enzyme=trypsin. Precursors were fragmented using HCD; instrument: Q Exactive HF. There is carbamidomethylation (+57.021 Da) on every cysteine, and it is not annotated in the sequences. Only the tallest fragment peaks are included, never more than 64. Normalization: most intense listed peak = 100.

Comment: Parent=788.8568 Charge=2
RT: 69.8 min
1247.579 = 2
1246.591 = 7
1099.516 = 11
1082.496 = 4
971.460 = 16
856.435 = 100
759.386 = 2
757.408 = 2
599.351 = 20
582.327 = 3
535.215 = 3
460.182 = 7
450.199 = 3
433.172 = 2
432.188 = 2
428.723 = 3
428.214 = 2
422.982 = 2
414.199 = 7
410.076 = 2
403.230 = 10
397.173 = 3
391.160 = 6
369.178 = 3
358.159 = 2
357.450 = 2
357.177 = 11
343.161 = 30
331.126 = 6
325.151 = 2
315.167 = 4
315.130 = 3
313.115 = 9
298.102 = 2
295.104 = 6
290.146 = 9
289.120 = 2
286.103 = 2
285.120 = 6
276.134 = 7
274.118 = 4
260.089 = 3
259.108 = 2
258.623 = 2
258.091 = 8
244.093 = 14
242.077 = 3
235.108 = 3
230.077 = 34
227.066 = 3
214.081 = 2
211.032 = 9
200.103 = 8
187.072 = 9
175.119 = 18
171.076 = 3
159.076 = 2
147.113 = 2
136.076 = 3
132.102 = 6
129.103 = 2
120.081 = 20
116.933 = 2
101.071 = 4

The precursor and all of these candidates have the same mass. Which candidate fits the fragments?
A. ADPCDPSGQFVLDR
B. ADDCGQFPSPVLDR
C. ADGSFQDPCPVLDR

C, i.e. ADGSFQDPCPVLDR.

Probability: 0.99
Labelled peaks: y7 at 856.435 | F immonium at 120.081 | y5 at 599.351 | y1 at 175.119 | y8 at 971.460 | b3 at 244.093 | y9 at 1099.516 | y3 at 403.230 | y2 at 290.146 | b2 at 187.072 | b4-18 at 313.115 | internal-PC at 258.091 | y10 at 1246.591 | b5-18 at 460.182 | internal-FQ at 276.134 | internal-FQD at 391.160 | b4 at 331.126 | y9-17 at 1082.496 | Q immonium at 101.071 | y7^2+ at 428.723 | internal-SF at 235.108 | internal-DGS at 260.089 | internal-DGS-18 at 242.077 | y5-17 at 582.327 | y6 at 759.386 | a2 at 159.076